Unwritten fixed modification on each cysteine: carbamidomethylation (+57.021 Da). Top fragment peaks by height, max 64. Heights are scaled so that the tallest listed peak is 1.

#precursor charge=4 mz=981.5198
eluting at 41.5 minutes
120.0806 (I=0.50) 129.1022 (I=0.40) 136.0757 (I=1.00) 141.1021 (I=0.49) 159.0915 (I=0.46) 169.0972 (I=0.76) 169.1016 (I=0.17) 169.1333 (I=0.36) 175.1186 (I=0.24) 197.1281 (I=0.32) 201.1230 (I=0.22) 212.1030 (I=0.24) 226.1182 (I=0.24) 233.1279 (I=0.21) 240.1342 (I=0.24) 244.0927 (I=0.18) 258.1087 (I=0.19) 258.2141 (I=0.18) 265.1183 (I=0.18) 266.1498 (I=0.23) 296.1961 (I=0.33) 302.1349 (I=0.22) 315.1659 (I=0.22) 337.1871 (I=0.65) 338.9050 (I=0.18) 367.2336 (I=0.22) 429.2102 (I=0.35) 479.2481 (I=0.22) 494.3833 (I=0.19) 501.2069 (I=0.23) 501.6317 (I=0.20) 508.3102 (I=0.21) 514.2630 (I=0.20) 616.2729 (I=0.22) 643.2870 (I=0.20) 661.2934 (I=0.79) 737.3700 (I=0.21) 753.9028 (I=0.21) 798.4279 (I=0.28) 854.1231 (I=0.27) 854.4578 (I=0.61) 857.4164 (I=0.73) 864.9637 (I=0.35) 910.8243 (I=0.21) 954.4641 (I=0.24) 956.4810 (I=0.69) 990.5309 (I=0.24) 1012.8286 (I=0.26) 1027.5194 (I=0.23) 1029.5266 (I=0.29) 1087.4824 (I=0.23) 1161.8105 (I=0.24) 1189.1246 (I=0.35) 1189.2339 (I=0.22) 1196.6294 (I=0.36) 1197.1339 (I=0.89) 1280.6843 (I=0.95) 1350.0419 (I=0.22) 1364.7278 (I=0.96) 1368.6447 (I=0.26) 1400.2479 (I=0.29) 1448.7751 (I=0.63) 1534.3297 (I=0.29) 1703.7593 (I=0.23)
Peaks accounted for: 1196.6294 [y(20)++] | 1280.6843 [y(22)++] | 854.1231 [y(22)+++] | 1364.7278 [y(24)++] | 1400.2479 [y(25)++] | 1448.7751 [y(26)++] | 661.2934 [b(7)] | 857.4164 [b(9)] | 956.4810 [b(10)] | 1027.5194 [b(11)] | 129.1022 [y(1)-H2O] | 501.2069 [b(5)-H2O] | 643.2870 [b(7)-H2O] | 240.1342 [internal AAP] | 258.1087 [internal GEA] | 266.1498 [internal PAP] | 296.1961 [internal PVV] | 302.1349 [internal SDV] | 337.1871 [internal APAP] | 367.2336 [internal APVV] | 120.0806 [Imm-F] | 854.4578 [y(22)+++ 13C] | 1197.1339 [y(20)++ 13C]
Proposed peptides:
- FGQGEAAPVVAPAPAPAPEVQTKHFTLKSDVLFNFNK [60%]
Measured neutral mass: 3922.050 Da

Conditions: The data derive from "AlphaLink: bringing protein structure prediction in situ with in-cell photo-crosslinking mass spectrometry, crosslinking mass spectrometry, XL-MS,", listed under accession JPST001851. Sample source (organism): Escherichia coli. Conditions of this sample: run type: fraction series; strain: K12; material: cells; treatment: photo-leucine labelling and in-cell UV crosslinking; dose: 0.75 mM photo-leucine; time: 22 h growth; medium: M9 minimal medium with 0.2% glucose; extract: membrane fraction, crosslinked peptides enriched by SCX and SEC; fraction: SCX20_SEC6. Digestion protease: trypsin. Which instrument? Orbitrap Fusion Lumos.